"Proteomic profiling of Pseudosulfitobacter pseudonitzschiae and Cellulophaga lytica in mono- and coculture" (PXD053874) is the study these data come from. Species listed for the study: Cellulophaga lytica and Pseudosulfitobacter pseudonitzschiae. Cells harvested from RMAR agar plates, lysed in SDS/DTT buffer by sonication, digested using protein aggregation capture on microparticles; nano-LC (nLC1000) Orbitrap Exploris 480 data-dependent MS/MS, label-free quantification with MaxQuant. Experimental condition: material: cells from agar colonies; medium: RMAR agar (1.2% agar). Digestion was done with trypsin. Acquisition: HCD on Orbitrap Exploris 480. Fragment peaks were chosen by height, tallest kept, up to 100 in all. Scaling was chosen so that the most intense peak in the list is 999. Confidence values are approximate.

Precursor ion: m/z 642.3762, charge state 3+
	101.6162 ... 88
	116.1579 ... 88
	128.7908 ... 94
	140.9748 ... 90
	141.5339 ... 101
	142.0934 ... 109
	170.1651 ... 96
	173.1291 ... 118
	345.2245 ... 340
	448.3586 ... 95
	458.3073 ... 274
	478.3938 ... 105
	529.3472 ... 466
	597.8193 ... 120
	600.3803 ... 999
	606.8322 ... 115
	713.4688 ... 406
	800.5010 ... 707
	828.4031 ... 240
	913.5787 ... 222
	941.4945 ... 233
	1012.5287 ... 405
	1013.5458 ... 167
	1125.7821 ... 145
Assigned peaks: 345.2245 y3, 458.3073 y4, 529.3472 y5, 597.8193 b11-H2O++, 600.3803 y6, 606.8322 b11++, 713.4688 y7, 800.5010 y8, 828.4031 b7, 913.5787 y9, 941.4945 b8, 1012.5287 b9
Candidates, best first: {"IKNLEDDIALSLAALGIR": "confident, 99%"}
Mods: none
Chemical formula: C85H149N23O27
Theoretical neutral mass: 1924.0993 Da
Error: +3.9 ppm
Share of listed intensity explained: 78%
Cleavages seen: 9 of 17
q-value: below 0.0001
From protein: Cell division protein FtsK/SpoIIIE (Celly_3034, F0RDA9)
Taxon: Cellulophaga lytica
Precursor neutral mass: 1924.107 Da
Residues whose order the peaks leave open: I1-D7, G16-R18